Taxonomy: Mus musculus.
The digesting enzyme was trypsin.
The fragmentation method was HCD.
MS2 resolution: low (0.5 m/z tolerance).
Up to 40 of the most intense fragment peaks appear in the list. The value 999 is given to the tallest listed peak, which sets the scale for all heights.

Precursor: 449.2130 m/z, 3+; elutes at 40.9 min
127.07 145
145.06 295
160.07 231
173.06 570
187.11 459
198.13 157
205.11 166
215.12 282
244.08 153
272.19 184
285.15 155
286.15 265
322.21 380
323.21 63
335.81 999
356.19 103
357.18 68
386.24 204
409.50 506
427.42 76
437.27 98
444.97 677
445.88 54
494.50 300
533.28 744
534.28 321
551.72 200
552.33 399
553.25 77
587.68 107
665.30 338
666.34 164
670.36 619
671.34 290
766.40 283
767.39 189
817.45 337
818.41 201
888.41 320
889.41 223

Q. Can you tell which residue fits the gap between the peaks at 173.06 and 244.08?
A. The spacing comes out at 71.02. That corresponds to alanine (A), residue mass 71.04.

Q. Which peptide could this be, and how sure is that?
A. DGADVAFHFNPR 99%

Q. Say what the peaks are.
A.
272.19 → y2
386.24 → y3
533.28 → y4
670.36 → y5
335.81 → y5++
817.45 → y6
409.50 → y6++
888.41 → y7
444.97 → y7++
494.50 → y8++
551.72 → y9++
587.68 → y10++
173.06 → b2
244.08 → b3
145.06 → a2
534.28 → y4 13C
671.34 → y5 13C
818.41 → y6 13C
889.41 → y7 13C

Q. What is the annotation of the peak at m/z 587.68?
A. The identity of the m/z 587.68 peak is y10++: the last 10 residues (ADVAFHFNPR), charge 2+.

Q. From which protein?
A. Galectin-4 (Lgals4, Q8K419), residues 56 to 67; number of other genes with the same peptide: 1.

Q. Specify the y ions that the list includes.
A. y2, y3, y4, y5, y6, y7, y8, y9 and y10.